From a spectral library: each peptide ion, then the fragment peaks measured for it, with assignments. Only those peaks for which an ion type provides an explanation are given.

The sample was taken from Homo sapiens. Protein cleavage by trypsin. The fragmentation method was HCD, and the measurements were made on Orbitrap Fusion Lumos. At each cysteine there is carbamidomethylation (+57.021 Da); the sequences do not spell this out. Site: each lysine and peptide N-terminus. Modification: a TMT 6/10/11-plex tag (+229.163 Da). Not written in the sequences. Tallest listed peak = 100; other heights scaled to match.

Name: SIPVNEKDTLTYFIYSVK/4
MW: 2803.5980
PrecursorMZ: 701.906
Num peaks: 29
120.0803 62 immonium F
136.0753 77 immonium Y
187.1435 10 internal TL-CO
215.1394 5 internal TL
230.1699 28 tag ion
317.2022 7 b_1
376.2761 91 y_1
430.2866 38 b_2
475.3441 52 y_2
545.3509 9 y_3-NH3
562.3766 97 y_3
613.8798 19 b_7++
626.4066 15 b_4
671.3919 42 b_8++
707.4257 10 y_4-H2O
712.9145 14 b_9-H2O++
721.9177 28 b_9++
725.4402 95 y_4
769.4544 6 b_10-H2O++
778.4595 39 b_10++
819.9782 100 b_11-H2O++
828.9829 74 b_11++
838.5203 21 y_5
901.5110 26 b_12-H2O++
910.5147 95 b_12++
984.0485 94 b_13++
985.5976 6 y_6
1040.5916 19 b_14++
1156.6302 6 b_16-H2O++
Certainty: very strong

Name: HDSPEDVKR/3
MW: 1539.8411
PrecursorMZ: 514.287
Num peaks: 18
110.0713 27 immonium H
175.1190 31 y_1
230.1704 17 tag ion
266.6927 3 y_2++
316.2268 100 y_3++
373.7405 22 y_4++
455.7100 8 b_6++
486.7883 10 y_6++
508.2848 7 p-H2O+++
508.6142 18 p-NH3+++
521.2981 12 y_7-H2O++
631.4449 5 y_3
683.8650 17 b_8++
767.3885 3 a_5
795.3823 7 b_5
910.4079 36 b_6
972.5634 6 y_6
1041.5890 4 y_7-H2O
Certainty: very strong

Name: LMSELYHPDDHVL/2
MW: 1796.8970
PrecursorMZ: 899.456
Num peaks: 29
110.0710 66 immonium H
136.0754 16 immonium Y
209.1390 16 internal HV-CO
225.0972 14 internal DH-CO
230.1701 69 tag ion
237.1337 7 internal HV
253.0927 21 internal DH
315.2586 10 a_1
328.1151 21 internal PDD
343.2550 20 b_1
352.1617 9 internal DHV
465.1739 54 internal HPDD
474.2925 10 b_2
552.2929 8 b_7++
564.2397 21 internal PDDHV
658.3232 9 b_9++
658.8268 11 b_9++ 13C
662.3755 14 a_4
690.3691 76 b_4
695.3317 16 y_6
715.8434 30 b_10++
716.3479 52 b_10++ 13C
775.4538 11 a_5
784.3779 11 b_11++
803.4531 93 b_5
938.5164 20 a_6
966.5143 100 b_6
1075.5782 13 a_7
1103.5718 30 b_7
Certainty: very strong